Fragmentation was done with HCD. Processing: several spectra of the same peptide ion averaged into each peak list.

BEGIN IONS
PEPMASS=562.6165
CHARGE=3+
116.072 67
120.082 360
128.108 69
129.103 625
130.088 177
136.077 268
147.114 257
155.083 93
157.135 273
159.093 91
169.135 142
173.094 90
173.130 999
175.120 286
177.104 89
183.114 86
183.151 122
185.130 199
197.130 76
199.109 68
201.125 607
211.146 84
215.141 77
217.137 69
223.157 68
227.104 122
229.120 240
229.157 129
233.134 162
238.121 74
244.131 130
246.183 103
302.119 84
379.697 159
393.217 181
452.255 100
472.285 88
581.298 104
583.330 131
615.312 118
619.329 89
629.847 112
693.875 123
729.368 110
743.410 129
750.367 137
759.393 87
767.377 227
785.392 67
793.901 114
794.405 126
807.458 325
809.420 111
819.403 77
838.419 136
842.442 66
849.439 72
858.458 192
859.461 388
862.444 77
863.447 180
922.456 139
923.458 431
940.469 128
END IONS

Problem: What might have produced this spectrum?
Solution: VELDHDKVMNMQVK
Confidence: 99%
Runners-up: n/a

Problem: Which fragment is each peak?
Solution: y1-H2O (129.103); a2 (201.125); y1 (147.114); b2 (229.120); y1-NH3 (130.088); y6 (750.367); y2-NH3 (229.157); y13++ iso1 (794.405); y10++ (615.312); y13++ (793.901); y12++ (729.368); y2 (246.183); y5 (619.329); b7-H2O (819.403); y7 (849.439)

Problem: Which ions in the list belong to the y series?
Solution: y1, y2, y5, y6, y7, y10, y12 and y13.

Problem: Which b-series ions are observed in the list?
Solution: b2.

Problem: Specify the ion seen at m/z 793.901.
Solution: m/z 793.901 = y13++; the last 13 residues (ELDHDKVMNMQVK), charge 2+.